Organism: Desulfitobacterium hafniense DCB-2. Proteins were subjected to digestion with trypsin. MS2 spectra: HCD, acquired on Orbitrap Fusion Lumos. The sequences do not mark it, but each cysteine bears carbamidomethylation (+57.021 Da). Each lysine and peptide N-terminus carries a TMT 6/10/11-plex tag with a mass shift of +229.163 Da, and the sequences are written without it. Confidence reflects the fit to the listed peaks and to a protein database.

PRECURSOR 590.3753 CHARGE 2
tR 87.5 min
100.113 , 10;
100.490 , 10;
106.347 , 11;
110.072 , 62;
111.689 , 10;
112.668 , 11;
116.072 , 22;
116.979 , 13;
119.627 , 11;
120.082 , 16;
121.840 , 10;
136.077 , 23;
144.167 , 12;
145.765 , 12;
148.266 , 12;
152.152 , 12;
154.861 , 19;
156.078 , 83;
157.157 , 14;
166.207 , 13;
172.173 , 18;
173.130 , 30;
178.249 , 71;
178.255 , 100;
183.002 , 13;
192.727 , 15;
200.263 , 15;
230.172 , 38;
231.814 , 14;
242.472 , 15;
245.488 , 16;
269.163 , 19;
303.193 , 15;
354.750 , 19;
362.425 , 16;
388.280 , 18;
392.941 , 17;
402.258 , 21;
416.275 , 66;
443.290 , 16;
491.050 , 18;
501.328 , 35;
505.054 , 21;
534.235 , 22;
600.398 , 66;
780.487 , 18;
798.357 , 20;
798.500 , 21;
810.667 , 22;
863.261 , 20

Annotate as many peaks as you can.
156.078 y1 +H | 269.163 y2 +I | 402.258 b2 +AT | 501.328 b3 +V | 600.398 b4 +V | 798.500 b6 +PT | 780.487 b6-H2O | 110.072 immonium H | 230.172 whole tag

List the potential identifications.
ATVVPTIIH
Reliability: 0.99
Other contenders: none

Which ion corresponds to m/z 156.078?
The peak at m/z 156.078 comes from y1, that is, the last residue (H), charge 1+.

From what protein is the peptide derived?
DEAD/DEAH box helicase domain protein (Dhaf_2927, B8FYM7), residues 217 to 225.

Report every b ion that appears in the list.
b2, b3, b4 and b6.

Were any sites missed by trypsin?
No missed sites.